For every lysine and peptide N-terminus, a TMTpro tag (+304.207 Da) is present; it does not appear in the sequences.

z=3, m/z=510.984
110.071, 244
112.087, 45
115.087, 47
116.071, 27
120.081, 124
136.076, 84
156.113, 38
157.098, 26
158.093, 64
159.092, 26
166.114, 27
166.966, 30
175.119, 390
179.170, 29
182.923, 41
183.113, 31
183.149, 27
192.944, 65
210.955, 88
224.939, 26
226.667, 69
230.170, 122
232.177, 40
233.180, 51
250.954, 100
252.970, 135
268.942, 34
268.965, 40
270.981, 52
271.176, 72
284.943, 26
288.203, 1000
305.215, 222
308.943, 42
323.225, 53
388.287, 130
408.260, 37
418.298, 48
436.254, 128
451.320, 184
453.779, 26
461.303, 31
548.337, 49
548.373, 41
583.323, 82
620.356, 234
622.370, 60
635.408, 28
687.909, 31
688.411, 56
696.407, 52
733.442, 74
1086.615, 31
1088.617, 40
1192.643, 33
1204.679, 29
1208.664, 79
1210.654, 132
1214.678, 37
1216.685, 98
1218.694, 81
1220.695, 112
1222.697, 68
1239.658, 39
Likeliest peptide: MFLKDLR
Est. probability: 0.95
Modified residues: only the fixed ones | Calculated monoisotopic mass: 1529.9249 Da | Protein match: Zinc finger CCCH-type antiviral protein 1-like (ZC3HAV1L, Q96H79) | Protein positions: 21-27 | Organism: Homo sapiens | Measured neutral mass: 1529.930 Da | Order not fixed by the main ion series: K4-D5
What each peak is:
110.071, 244 (?)
112.087, 45 (imm R-NH3)
115.087, 47 (?)
116.071, 27 (?)
120.081, 124 (imm F)
136.076, 84 (?)
156.113, 38 (?)
157.098, 26 (?)
158.093, 64 (y1-NH3)
159.092, 26 (?)
166.114, 27 (?)
166.966, 30 (?)
175.119, 390 (y1)
179.170, 29 (?)
182.923, 41 (?)
183.113, 31 (?)
183.149, 27 (?)
192.944, 65 (?)
210.955, 88 (?)
224.939, 26 (?)
226.667, 69 (?)
230.170, 122 (?)
232.177, 40 (?)
233.180, 51 (?)
250.954, 100 (?)
252.970, 135 (?)
268.942, 34 (?)
268.965, 40 (?)
270.981, 52 (?)
271.176, 72 (y2-NH3)
284.943, 26 (?)
288.203, 1000 (y2)
305.215, 222 (intact tag)
308.943, 42 (?)
323.225, 53 (?)
388.287, 130 (?)
408.260, 37 (a1)
418.298, 48 (?)
436.254, 128 (b1)
451.320, 184 (?)
453.779, 26 (?)
461.303, 31 (?)
548.337, 49 (?)
548.373, 41 (?)
583.323, 82 (b2)
620.356, 234 (?)
622.370, 60 (b5(2+))
635.408, 28 (?)
687.909, 31 (?)
688.411, 56 (?)
696.407, 52 (b3)
733.442, 74 (?)
1086.615, 31 (?)
1088.617, 40 (?)
1192.643, 33 (?)
1204.679, 29 (?)
1208.664, 79 (?)
1210.654, 132 (?)
1214.678, 37 (?)
1216.685, 98 (?)
1218.694, 81 (?)
1220.695, 112 (?)
1222.697, 68 (?)
1239.658, 39 (?)

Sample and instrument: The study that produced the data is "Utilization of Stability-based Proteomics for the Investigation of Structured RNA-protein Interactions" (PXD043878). The specimen is from Homo sapiens. The sample: strain: LNCaP; material: nuclear lysate. Protease for the digest: trypsin. The peptide ions were fragmented by HCD; the mass spectrometer was Orbitrap Exploris 480.